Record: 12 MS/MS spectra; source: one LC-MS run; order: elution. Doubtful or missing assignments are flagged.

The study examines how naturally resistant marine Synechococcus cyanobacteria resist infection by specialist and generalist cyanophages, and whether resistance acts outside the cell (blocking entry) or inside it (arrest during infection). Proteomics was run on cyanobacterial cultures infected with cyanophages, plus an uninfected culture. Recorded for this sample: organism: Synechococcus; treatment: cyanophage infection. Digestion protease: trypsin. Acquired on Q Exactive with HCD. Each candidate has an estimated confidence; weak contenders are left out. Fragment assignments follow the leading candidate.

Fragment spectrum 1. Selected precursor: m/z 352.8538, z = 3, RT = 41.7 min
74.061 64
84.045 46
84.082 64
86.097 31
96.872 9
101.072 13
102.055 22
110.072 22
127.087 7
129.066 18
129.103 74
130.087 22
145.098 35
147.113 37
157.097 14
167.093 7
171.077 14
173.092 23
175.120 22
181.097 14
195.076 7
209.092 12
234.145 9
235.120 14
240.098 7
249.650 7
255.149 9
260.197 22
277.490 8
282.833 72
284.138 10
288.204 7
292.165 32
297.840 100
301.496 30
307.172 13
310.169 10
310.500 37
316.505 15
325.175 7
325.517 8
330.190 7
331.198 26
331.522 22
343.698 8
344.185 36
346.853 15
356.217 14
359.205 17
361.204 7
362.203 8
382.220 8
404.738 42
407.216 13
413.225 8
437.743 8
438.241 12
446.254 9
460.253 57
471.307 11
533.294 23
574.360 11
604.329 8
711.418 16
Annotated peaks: 147.11 -> y1 | 74.06 -> y1 2+ | 260.20 -> y2 | 446.25 -> y3 | 574.36 -> y4 | 711.42 -> y5 | 356.22 -> y5 2+ | 404.74 -> y6 2+ | 129.10 -> y1-H2O | 130.09 -> y1-NH3 | 331.52 -> prec-CH4SO 3+ | 346.85 -> prec-H2O 3+ | 84.08 -> imm K-NH3 | 86.10 -> imm L/I | 110.07 -> imm H
Candidates:
1. M(ox)TPHKE(cam)IK (confidence 35%)
2. M(ox)TPHK(cam)EIK (confidence 35%)

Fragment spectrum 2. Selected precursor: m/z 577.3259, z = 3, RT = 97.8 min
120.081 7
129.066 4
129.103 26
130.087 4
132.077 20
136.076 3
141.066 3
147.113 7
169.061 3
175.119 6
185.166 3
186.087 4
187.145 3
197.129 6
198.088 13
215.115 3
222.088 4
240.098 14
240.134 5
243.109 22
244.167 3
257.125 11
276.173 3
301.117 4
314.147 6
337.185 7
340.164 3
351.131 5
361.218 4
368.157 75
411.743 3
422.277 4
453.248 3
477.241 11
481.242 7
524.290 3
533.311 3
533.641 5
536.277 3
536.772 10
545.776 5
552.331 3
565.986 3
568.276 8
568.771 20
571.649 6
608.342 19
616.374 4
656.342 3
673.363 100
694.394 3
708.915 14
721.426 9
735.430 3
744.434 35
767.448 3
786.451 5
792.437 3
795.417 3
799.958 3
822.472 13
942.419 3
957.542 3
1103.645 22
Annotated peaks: 147.11 -> y1 | 422.28 -> y3 | 608.34 -> y5 | 721.43 -> y6 | 361.22 -> y6 2+ | 822.47 -> y7 | 411.74 -> y7 2+ | 1103.65 -> y10 | 552.33 -> y10 2+ | 616.37 -> y11 2+ | 708.92 -> y13 2+ | 744.43 -> y14 2+ | 243.11 -> b2 | 314.15 -> b3 | 795.42 -> b8 | 792.44 -> b15 2+ | 129.10 -> y1-H2O | 130.09 -> y1-NH3 | 533.31 -> y4-H2O | 735.43 -> y14-H2O 2+ | 799.96 -> y15-NH3 2+ | 215.12 -> a2 | 571.65 -> prec-NH3 3+ | 257.13 -> int. QAG | 120.08 -> imm F
Candidates:
1. (cam)-GQAGQKPALTIGEFKK (confidence 70%)

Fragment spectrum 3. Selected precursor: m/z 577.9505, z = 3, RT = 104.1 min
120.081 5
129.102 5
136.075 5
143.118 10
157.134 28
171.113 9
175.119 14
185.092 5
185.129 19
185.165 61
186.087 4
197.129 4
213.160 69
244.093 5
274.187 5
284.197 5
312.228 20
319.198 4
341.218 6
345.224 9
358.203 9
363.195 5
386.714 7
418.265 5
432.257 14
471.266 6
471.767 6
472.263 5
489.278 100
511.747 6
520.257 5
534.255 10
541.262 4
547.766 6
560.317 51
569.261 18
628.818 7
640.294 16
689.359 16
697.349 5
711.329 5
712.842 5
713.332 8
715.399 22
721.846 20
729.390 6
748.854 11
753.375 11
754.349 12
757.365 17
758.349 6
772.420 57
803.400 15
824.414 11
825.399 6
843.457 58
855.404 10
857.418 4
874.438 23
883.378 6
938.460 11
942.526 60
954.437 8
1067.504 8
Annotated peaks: 175.12 -> y1 | 274.19 -> y2 | 345.22 -> y3 | 432.26 -> y4 | 489.28 -> y5 | 560.32 -> y6 | 689.36 -> y7 | 803.40 -> y8 | 874.44 -> y9 | 171.11 -> b1 | 471.27 -> y5-H2O | 857.42 -> y9-NH3 | 143.12 -> a1
Candidates:
1. (cam)-LAGELMDAANEAGSAVR (confidence 25%)
2. LAGELM(cam)DAANEAGSAVR (confidence 20%)
3. LAGELMD(cam)AANEAGSAVR (confidence 10%)
4. LAGE(cam)LMDAANEAGSAVR (confidence 10%)

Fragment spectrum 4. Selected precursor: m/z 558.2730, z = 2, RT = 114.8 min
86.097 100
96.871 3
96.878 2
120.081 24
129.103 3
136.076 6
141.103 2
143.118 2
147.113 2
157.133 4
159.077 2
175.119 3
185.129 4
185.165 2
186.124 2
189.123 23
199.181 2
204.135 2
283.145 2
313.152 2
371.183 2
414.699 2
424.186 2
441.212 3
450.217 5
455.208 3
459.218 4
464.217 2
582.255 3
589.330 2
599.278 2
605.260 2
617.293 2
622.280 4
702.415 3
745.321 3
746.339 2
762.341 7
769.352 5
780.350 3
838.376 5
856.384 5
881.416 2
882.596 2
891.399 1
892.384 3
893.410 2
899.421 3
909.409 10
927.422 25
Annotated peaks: 189.12 -> y2 | 459.22 -> b4 | 622.28 -> b5 | 769.35 -> b6 | 856.38 -> b7 | 927.42 -> b8 | 464.22 -> b8 2+ | 313.15 -> b3-NH3 | 441.21 -> b4-H2O | 605.26 -> b5-NH3 | 838.38 -> b7-H2O | 909.41 -> b8-H2O | 455.21 -> b8-H2O 2+ | 899.42 -> a8 | 157.13 -> int. AI-CO | 159.08 -> int. SA | 185.13 -> int. AI | 86.10 -> imm L/I | 120.08 -> imm F | 136.08 -> imm Y
Candidates:
1. (cam)-GSKEYFSAIG (confidence 40%)
2. GSK(cam)EYFSAIG (confidence 30%)

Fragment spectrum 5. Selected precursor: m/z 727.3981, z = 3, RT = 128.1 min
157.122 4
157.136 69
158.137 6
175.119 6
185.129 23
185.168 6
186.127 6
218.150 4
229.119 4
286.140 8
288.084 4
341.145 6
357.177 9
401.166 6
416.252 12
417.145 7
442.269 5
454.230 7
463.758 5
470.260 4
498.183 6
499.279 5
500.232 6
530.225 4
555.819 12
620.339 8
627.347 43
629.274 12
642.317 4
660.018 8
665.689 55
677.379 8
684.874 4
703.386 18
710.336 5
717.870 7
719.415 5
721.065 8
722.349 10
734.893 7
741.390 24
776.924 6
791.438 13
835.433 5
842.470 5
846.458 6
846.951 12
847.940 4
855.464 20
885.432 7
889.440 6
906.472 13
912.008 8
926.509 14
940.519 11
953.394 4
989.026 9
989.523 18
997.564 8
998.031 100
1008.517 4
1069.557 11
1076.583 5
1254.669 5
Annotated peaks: 218.15 -> y2 | 416.25 -> y4 | 627.35 -> y6 | 741.39 -> y7 | 926.51 -> y9 | 463.76 -> y9 2+ | 499.28 -> y10 2+ | 555.82 -> y11 2+ | 677.38 -> y13 2+ | 734.89 -> y14 2+ | 791.44 -> y15 2+ | 855.46 -> y16 2+ | 912.01 -> y17 2+ | 940.52 -> y18 2+ | 998.03 -> y19 2+ | 665.69 -> y19 3+ | 703.39 -> y20 3+ | 185.13 -> b2 | 357.18 -> b4 | 470.26 -> b5 | 1069.56 -> b10 | 776.92 -> b15 2+ | 846.46 -> y16-H2O 2+ | 846.95 -> y16-NH3 2+ | 989.03 -> y19-H2O 2+ | 989.52 -> y19-NH3 2+ | 1008.52 -> b20-NH3 2+ | 157.14 -> a2 | 442.27 -> a5 | 721.07 -> prec-H2O 3+ | 229.12 -> int. LN(deam) | 286.14 -> int. LN(deam)G | 158.14 -> a2 isotope
Candidates:
1. ALN(deam)GIQLDKDLAGKNPNPTAK selected as M+1 (confidence 90%)
Modified residues: deamidation on N3; Explained intensity: 74%; Bonds covered: 15 of 20; Stretches of unproven order: K9-D10, G13-K14, P16-N17, P18-T19, A20-K21

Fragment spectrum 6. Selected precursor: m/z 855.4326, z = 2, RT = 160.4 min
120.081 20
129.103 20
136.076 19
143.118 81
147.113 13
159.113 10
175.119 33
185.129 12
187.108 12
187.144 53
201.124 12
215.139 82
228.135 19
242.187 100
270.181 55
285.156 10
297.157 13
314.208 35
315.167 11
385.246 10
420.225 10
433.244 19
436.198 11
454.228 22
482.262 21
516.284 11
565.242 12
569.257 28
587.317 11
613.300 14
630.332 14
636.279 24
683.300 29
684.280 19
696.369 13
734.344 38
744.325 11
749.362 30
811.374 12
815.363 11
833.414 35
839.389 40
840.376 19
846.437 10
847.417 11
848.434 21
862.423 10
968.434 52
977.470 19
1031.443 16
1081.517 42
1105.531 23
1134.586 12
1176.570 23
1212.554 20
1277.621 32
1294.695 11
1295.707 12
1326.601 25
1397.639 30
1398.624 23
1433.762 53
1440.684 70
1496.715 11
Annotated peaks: 175.12 -> y1 | 436.20 -> y3 | 565.24 -> y4 | 636.28 -> y5 | 749.36 -> y6 | 848.43 -> y7 | 977.47 -> y8 | 1105.53 -> y9 | 1176.57 -> y10 | 1277.62 -> y11 | 1440.68 -> y12 | 270.18 -> b2 | 433.24 -> b3 | 516.28 -> b4-H2O | 587.32 -> b5-H2O | 143.12 -> a1 | 242.19 -> a2 | 136.08 -> imm Y
Candidates:
1. (cam)-IVYTAQEVLAETC(cam)R (confidence 70%)

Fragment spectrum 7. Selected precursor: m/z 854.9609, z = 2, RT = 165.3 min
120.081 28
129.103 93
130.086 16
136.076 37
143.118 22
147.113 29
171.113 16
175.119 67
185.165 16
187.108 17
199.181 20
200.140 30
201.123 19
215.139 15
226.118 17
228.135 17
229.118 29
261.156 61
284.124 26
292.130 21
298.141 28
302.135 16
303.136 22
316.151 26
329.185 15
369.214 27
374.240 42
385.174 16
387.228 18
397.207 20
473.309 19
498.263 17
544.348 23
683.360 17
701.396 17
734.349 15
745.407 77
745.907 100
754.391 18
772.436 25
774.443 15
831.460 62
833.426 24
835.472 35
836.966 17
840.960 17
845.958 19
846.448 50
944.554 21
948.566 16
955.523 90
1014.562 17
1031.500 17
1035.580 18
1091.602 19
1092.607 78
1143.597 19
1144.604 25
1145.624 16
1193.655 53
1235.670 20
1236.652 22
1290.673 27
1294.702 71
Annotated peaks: 147.11 -> y1 | 261.16 -> y2 | 374.24 -> y3 | 473.31 -> y4 | 544.35 -> y5 | 835.47 -> y7 | 1035.58 -> y9 | 1092.61 -> y10 | 1193.66 -> y11 | 1294.70 -> y12 | 229.12 -> b2 | 316.15 -> b3 | 129.10 -> y1-H2O | 130.09 -> y1-NH3 | 298.14 -> b3-H2O | 397.21 -> b4-H2O | 201.12 -> a2 | 845.96 -> prec-H2O 2+ | 846.45 -> prec-NH3 2+ | 284.12 -> int. N(deam)SV-H2O | 302.14 -> int. N(deam)SV | 136.08 -> imm Y
Candidates:
1. LN(deam)SVTTGSIYQAVINK (confidence 98%)
Modified residues: deamidation on N2; Explained intensity: 42%; Bonds covered: 12 of 15; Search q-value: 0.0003; Stretches of unproven order: L1-N2, S8-I9, Y10-Q11

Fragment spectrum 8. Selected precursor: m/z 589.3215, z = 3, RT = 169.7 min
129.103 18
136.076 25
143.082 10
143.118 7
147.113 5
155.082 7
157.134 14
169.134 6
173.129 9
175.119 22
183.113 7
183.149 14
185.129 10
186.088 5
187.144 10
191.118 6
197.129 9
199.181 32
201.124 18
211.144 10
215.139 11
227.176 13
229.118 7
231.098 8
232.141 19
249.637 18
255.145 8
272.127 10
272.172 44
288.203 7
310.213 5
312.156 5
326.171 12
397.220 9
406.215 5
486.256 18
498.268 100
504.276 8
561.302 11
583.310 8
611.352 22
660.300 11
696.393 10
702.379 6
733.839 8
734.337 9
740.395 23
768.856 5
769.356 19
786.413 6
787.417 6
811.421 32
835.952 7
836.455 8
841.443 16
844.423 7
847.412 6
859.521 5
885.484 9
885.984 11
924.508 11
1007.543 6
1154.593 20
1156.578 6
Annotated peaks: 175.12 -> y1 | 272.17 -> y2 | 498.27 -> y4 | 249.64 -> y4 2+ | 611.35 -> y5 | 740.40 -> y6 | 841.44 -> y7 | 486.26 -> b4 | 583.31 -> b5 | 696.39 -> b6 | 811.42 -> b7 | 406.22 -> b7 2+ | 924.51 -> b8 | 1154.59 -> b10 | 255.15 -> y2-NH3 | 1007.54 -> b9-H2O | 504.28 -> b9-H2O 2+ | 183.15 -> int. LP-CO | 187.14 -> int. LT-CO | 197.13 -> int. LT-H2O | 201.12 -> int. DL-CO | 211.14 -> int. LP | 215.14 -> int. LT | 229.12 -> int. DL | 231.10 -> int. TE | 326.17 -> int. DLP
Candidates:
1. KEDLPIDLTEIPEPR selected as M+1 (confidence 99%)
Modified residues: none; Explained intensity: 56%; Bonds covered: 10 of 14; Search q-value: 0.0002; Stretches of unproven order: K1-L4, P12-E13

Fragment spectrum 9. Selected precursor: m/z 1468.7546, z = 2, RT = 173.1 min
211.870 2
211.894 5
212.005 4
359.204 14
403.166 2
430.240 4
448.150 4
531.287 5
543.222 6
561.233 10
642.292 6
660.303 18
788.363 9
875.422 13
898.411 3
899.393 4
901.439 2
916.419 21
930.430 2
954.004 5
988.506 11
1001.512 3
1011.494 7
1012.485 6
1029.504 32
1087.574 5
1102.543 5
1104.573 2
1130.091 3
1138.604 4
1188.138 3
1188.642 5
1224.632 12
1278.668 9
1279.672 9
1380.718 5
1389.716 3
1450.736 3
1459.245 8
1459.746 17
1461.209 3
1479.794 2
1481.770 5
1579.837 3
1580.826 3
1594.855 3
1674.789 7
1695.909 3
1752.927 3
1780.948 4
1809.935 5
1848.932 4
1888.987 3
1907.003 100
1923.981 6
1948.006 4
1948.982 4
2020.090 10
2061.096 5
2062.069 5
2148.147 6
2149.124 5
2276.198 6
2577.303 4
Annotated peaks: 359.20 -> y3 | 430.24 -> y4 | 531.29 -> y5 | 875.42 -> y8 | 988.51 -> y9 | 1087.57 -> y10 | 1224.63 -> y11 | 1380.72 -> y13 | 1481.77 -> y14 | 1594.86 -> y15 | 1695.91 -> y16 | 1752.93 -> y17 | 1809.94 -> y18 | 1907.00 -> y19 | 954.00 -> y19 2+ | 2020.09 -> y20 | 1188.14 -> y23 2+ | 448.15 -> b4 | 561.23 -> b5 | 660.30 -> b6 | 788.36 -> b7 | 916.42 -> b8 | 1029.50 -> b9 | 1848.93 -> b18 | 1948.01 -> b19 | 2061.10 -> b20 | 2577.30 -> b25 | 1888.99 -> y19-H2O | 543.22 -> b5-H2O | 642.29 -> b6-H2O | 898.41 -> b8-H2O | 899.39 -> b8-NH3 | 1011.49 -> b9-H2O | 1012.49 -> b9-NH3 | 1001.51 -> a9 | 1459.25 -> prec-H2O 2+ | 1459.75 -> prec-NH3 2+ | 403.17 -> int. C(cam)EL | 1188.64 -> y23 2+ isotope
Candidates:
1. SAC(cam)ELVQQIPGGTLTGVHVISQETAPSR selected as M+1 (confidence 99%)
Modified residues: carbamidomethylation on C3; Explained intensity: 78%; Bonds covered: 19 of 27; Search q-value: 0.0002; Stretches of unproven order: S1-E4, G16-V17, S21-E23, P26-R28

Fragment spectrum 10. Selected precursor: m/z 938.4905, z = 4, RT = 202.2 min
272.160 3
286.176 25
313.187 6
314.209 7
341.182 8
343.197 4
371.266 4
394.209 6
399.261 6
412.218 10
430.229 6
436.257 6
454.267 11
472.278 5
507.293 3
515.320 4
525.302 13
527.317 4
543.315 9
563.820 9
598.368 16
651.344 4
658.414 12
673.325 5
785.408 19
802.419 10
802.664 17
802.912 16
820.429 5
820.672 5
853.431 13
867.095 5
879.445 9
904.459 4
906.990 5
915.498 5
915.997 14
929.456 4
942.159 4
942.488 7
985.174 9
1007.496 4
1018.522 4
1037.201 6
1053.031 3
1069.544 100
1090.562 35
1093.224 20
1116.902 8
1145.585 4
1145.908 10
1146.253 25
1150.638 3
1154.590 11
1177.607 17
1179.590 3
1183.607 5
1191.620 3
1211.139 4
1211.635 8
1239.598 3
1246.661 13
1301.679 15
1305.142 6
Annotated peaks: 598.37 -> y6 | 343.20 -> y10 3+ | 563.82 -> y11 2+ | 1177.61 -> y22 2+ | 785.41 -> y22 3+ | 904.46 -> y25 3+ | 942.16 -> y26 3+ | 985.17 -> y27 3+ | 1037.20 -> y29 3+ | 1069.54 -> y30 3+ | 1093.22 -> y31 3+ | 1116.90 -> y32 3+ | 1145.91 -> y33 3+ | 1183.61 -> y34 3+ | 314.21 -> b3 | 472.28 -> b5 | 543.32 -> b6 | 454.27 -> b5-H2O | 525.30 -> b6-H2O | 515.32 -> a6 | 272.16 -> int. LSA | 942.49 -> y26 3+ isotope | 1146.25 -> y33 3+ isotope
Candidates:
1. SLLSAAPGVELIEDPATNRFPMPTDVTGRDPVAVGR selected as M+2 (confidence 90%)
Modified residues: none; Explained intensity: 49%; Bonds covered: 13 of 35; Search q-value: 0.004; Stretches of unproven order: S1-L2, G8-V9, I12-D14, P15-D25, T27-D30, P31-R36

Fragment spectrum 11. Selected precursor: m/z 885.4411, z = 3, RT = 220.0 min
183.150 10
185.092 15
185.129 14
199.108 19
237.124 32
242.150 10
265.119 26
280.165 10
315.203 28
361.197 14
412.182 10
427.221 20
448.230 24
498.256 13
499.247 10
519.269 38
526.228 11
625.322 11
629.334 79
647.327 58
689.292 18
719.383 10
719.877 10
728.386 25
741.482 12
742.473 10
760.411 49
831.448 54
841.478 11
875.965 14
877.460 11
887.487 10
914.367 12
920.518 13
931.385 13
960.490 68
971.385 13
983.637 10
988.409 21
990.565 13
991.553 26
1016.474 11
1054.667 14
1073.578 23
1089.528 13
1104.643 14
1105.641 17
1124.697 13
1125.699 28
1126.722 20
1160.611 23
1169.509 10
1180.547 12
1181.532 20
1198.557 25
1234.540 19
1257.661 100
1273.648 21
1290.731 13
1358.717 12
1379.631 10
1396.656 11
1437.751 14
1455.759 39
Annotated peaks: 361.20 -> y2 | 448.23 -> y3 | 519.27 -> y4 | 647.33 -> y5 | 760.41 -> y6 | 831.45 -> y7 | 960.49 -> y8 | 1073.58 -> y9 | 1160.61 -> y10 | 1257.66 -> y11 | 629.33 -> y11 2+ | 1358.72 -> y12 | 1455.76 -> y13 | 728.39 -> y13 2+ | 265.12 -> b2 | 412.18 -> b3 | 526.23 -> b4 | 689.29 -> b5 | 931.39 -> b8 | 988.41 -> b9 | 1198.56 -> b11 | 1396.66 -> b13 | 1437.75 -> y13-H2O | 719.38 -> y13-H2O 2+ | 719.88 -> y13-NH3 2+ | 914.37 -> b8-NH3 | 971.39 -> b9-NH3 | 1180.55 -> b11-H2O | 1181.53 -> b11-NH3 | 1379.63 -> b13-NH3 | 237.12 -> a2 | 185.09 -> int. PS | 185.13 -> int. AI | 199.11 -> int. PT | 242.15 -> int. IQ | 427.22 -> int. PSLE | 498.26 -> int. PSLEA | 625.32 -> int. PTPSLE
Candidates:
1. TYFNYGGQGPLPTPSLEAIQASWR selected as M+1 (confidence 99%)
Modified residues: none; Explained intensity: 72%; Bonds covered: 18 of 23; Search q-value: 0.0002; Stretches of unproven order: T1-Y2, G6-Q8, P10-L11, W23-R24

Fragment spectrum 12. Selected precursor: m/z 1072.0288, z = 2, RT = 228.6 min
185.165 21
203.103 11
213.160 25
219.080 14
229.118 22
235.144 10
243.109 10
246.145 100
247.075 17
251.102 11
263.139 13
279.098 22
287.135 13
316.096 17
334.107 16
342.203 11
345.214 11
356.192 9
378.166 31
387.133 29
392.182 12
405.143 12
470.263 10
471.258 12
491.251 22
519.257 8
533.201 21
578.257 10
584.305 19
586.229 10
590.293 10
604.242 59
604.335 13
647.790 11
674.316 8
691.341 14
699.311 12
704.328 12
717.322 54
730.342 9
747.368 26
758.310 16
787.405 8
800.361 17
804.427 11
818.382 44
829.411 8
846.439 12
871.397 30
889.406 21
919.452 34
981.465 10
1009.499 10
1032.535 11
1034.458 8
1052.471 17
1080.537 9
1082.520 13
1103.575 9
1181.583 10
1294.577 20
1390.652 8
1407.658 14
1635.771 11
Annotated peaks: 246.15 -> y2 | 345.21 -> y3 | 247.08 -> b2 | 334.11 -> b3 | 405.14 -> b4 | 533.20 -> b5 | 604.24 -> b6 | 717.32 -> b7 | 889.41 -> b9 | 1052.47 -> b10 | 1294.58 -> b12 | 1407.66 -> b13 | 1635.77 -> b15 | 229.12 -> y2-NH3 | 491.25 -> y4-NH3 | 316.10 -> b3-H2O | 387.13 -> b4-H2O | 586.23 -> b6-H2O | 699.31 -> b7-H2O | 800.36 -> b8-H2O | 871.40 -> b9-H2O | 1034.46 -> b10-H2O | 219.08 -> a2 | 185.17 -> int. VI-CO | 213.16 -> int. VI | 235.14 -> int. YV-CO | 243.11 -> int. NQ | 251.10 -> int. DY-CO | 263.14 -> int. YV | 279.10 -> int. DY | 287.14 -> int. SAQ | 342.20 -> int. LLD | 356.19 -> int. NQL | 378.17 -> int. DYV | 392.18 -> int. LDY | 470.26 -> int. QLLD | 519.26 -> int. YNQL
Candidates:
1. DMSAQALTAYNQLLDYVIN (confidence 99%)
Modified residues: none; Explained intensity: 67%; Bonds covered: 13 of 18; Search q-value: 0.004; Cleavage: one end was not made by the enzyme; Stretches of unproven order: D1-M2, T8-A9, N11-Q12, L14-D15, I18-N19